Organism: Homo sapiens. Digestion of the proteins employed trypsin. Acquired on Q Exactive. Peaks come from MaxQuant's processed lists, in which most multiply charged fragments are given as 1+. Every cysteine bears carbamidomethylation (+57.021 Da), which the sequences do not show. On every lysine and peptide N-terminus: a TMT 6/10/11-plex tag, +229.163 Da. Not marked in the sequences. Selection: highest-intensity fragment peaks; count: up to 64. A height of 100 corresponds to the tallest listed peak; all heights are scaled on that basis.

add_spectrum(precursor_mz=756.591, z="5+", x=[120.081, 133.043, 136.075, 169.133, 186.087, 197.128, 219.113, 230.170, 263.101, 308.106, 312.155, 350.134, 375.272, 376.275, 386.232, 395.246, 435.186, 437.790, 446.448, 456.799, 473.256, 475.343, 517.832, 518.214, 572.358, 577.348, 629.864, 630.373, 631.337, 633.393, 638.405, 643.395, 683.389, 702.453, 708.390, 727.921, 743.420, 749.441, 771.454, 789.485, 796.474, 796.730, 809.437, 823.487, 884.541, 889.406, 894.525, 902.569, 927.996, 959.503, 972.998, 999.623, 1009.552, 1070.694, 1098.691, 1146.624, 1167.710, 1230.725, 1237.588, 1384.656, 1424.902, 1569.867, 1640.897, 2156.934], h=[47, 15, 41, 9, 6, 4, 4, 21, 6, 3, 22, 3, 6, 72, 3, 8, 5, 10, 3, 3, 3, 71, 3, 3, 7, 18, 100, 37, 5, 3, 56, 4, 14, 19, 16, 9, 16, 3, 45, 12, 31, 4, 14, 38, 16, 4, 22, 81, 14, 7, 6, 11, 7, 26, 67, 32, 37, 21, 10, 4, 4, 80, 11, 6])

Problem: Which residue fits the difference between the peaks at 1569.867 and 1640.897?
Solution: Here the gap is 71.030, a match for alanine (A) with its residue mass of 71.037.

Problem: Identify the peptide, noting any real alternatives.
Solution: KDSLPVCPVDASGCFTTEVTDFAGQYVK, 0.98

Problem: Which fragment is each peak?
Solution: 629.864 [b7++] | 902.569 [b4+] | 1569.867 [b10+] | 376.275 [y1+] | 475.343 [y2+] | 1098.691 [b6+] | 638.405 [y3+] | 120.081 [immonium F] | 136.075 [immonium Y] | 823.487 [y5+] | 1070.694 [a6+] | 312.155 [PVD internal] | 894.525 [y6+] | 230.170 [tag ion] | 702.453 [b2+] | 133.043 [immonium C(cam)] | 789.485 [b3+] | 999.623 [b5+] | 1640.897 [b11+] | 169.133 [PV-CO internal] | 727.921 [b9++] | 395.246 [b3++] | 972.998 [b14++] | 186.087 [GQ internal] | 263.101 [DF internal] | 435.186 [TDFA internal] | 219.113 [FA internal] | 197.128 [PV internal] | 749.441 [y4-NH3+] | 308.106 [CF internal]